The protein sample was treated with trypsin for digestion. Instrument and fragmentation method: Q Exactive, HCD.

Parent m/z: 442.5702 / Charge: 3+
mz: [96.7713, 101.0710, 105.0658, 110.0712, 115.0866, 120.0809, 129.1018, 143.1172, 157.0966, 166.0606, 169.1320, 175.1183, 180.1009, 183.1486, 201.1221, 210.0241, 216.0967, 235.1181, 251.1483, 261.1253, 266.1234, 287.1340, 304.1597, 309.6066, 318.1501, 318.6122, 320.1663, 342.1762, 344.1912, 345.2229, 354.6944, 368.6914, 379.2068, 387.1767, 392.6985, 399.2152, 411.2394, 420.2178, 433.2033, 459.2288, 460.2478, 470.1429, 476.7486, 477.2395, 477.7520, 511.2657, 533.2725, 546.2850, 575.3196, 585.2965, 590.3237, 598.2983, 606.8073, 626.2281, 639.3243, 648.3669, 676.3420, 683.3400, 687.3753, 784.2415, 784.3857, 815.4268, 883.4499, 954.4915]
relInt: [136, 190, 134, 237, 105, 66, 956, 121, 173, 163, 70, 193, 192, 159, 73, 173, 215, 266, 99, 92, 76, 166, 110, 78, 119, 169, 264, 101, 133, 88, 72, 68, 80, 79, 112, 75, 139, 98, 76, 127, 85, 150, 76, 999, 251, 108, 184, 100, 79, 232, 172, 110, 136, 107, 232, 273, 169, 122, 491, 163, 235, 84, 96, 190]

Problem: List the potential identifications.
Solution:
1. IM[Oxidation]IHQPLGGTSR - 99%

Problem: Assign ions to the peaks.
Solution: 175.1183 y1 | 420.2178 y4 | 477.2395 y5 | 590.3237 y6 | 687.3753 y7 | 344.1912 y7²⁺ | 815.4268 y8 | 476.7486 y9²⁺ | 606.8073 y11²⁺ | 261.1253 b2 | 511.2657 b4 | 639.3243 b5 | 320.1663 b5²⁺ | 368.6914 b6²⁺ | 459.2288 y5-H2O | 399.2152 y8-H2O²⁺ | 598.2983 y11-NH3²⁺ | 216.0967 int GGT | 379.2068 int IHQ | 101.0710 imm Q | 110.0712 imm H
Looks chimeric with: GVSQAVTHIEER, 3+, precursor 442.56. Ions: 157.0966 b2 | 304.1597 y2 | 433.2033 y3 | 546.2850 y4 | 683.3400 y5 | 784.3857 y6 | 954.4915 y8